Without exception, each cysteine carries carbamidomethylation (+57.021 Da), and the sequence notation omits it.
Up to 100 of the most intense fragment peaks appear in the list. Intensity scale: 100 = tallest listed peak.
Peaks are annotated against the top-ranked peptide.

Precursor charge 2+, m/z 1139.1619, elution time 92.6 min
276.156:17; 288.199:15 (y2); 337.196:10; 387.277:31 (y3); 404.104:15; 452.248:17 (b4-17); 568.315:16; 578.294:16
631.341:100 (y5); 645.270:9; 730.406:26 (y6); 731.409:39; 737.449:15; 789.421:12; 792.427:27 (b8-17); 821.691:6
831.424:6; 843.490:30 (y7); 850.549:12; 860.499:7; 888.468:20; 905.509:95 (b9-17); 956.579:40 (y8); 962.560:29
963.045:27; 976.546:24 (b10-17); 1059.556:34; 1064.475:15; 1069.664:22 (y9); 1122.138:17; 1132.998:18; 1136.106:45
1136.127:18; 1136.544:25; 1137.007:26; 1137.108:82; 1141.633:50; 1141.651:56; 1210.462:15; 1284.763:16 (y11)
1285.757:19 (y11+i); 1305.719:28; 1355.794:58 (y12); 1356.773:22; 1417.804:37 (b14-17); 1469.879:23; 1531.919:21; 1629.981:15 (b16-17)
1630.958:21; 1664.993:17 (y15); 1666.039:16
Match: QLINSGPVIASQLLLVDEVIR [almost certain]
Modifications: none
Elemental formula: C102H177N27O31
Theoretical neutral mass: 2276.3104 Da
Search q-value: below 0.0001

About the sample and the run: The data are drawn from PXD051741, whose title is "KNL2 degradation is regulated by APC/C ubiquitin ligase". The sample was taken from Arabidopsis thaliana. Recorded for this sample: extract: IgG bead affinity purification, in-gel tryptic digest. Proteolytic enzyme: trypsin. Measured on maXis.